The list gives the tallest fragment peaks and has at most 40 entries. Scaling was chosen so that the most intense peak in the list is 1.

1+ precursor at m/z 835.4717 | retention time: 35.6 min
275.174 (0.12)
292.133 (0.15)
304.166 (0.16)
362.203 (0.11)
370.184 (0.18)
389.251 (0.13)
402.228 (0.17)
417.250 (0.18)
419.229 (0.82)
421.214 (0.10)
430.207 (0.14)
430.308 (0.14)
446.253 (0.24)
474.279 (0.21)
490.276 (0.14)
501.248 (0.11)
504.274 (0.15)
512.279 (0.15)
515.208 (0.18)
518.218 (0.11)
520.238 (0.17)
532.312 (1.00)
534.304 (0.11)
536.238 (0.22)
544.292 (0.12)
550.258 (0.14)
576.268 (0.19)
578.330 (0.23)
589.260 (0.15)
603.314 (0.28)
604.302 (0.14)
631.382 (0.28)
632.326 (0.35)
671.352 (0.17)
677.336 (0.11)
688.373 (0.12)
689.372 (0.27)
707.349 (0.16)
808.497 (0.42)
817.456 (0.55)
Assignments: y5 532.312, y4 419.229, parent-18 817.456, y6 631.382, b7 689.372, b5 474.279, b4 417.250, b7-18 671.352, b3 304.166, a4 389.251, y2 275.174, y3 362.203
Assignment: FGVIGSQK
Conf.: high
Modified residues: none; Mass error: +5.4 ppm; Intensity explained: 45%; Bonds covered: 6 of 7; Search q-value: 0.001; Protein: WD repeat-containing protein 3 (WDR3, Q9UNX4); Protein's organism: Homo sapiens; Order not shown by the fragments: F1-G2

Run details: Source organism: Homo sapiens. The study asks how interferon-alpha changes the HLA class I peptide repertoire presented by pancreatic beta cells, relevant to type 1 diabetes. This dataset holds the validation arm: HLA-I-bound peptides eluted from untreated primary human islet preparations from two non-diabetic donors, each injected twice. Recorded for this sample: material: pancreatic islets; clinical group: non-diabetic donor; treatment: none (untreated); extract: HLA class I-bound peptides (W6/32 immunoprecipitation). There was no protease digestion in this experiment. Analysis was carried out on timsTOF SCP.